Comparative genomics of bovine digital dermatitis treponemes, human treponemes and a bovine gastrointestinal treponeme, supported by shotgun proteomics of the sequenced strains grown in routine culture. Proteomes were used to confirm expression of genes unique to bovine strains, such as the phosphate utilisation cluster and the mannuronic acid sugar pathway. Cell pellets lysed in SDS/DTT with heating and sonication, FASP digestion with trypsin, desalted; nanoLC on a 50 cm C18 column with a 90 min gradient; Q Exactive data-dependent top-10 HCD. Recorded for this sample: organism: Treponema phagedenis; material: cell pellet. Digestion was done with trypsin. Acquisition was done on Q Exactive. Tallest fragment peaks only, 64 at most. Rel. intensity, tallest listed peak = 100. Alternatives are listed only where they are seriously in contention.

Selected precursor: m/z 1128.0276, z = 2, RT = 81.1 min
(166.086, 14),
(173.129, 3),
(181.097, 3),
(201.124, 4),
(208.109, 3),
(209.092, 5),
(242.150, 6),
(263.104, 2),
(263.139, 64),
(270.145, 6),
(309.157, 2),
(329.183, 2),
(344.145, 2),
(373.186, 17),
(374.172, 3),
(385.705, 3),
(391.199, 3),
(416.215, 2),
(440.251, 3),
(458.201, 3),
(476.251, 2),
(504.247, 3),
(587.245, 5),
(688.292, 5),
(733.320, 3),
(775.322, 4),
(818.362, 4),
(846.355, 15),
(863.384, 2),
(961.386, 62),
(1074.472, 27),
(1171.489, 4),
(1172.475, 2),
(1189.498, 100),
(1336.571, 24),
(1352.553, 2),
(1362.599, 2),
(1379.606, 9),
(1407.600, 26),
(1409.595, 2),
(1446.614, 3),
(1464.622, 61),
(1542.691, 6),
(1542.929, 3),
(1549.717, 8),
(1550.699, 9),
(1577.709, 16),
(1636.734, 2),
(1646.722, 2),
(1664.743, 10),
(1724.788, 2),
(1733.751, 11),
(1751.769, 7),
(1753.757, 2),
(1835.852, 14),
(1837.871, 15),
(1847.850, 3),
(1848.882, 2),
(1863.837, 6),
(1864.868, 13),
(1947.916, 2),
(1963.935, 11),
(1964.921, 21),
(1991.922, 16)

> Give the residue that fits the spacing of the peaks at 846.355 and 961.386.
Subtraction gives 115.031, which matches the residue mass of aspartate (D) (115.027).

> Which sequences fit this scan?
DARDETSADIDFAGLSSIQPF
Assignment confidence: very strong

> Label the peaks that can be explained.
y1 (166.09), y2 (263.14), y3 (391.20), b4 (458.20), b5 (587.25), b6 (688.29), b7 (775.32), b8 (846.36), b9 (961.39), b10 (1074.47), b11 (1189.50), b12 (1336.57), b13 (1407.60), b14 (1464.62), b15 (1577.71), b16 (1664.74), b17 (1751.77), b18 (1864.87), y3-H2O (373.19), y3-NH3 (374.17), b11-H2O (1171.49), b11-NH3 (1172.48), b14-H2O (1446.61), b16-H2O (1646.72), b17-H2O (1733.75), b18-NH3 (1847.85), a8 (818.36), a13 (1379.61), a15 (1549.72), internal LS-CO (173.13), internal LS (201.12), internal IQ (242.15), internal DF (263.10), internal SIQ (329.18), internal DID (344.15), internal SSIQ (416.22)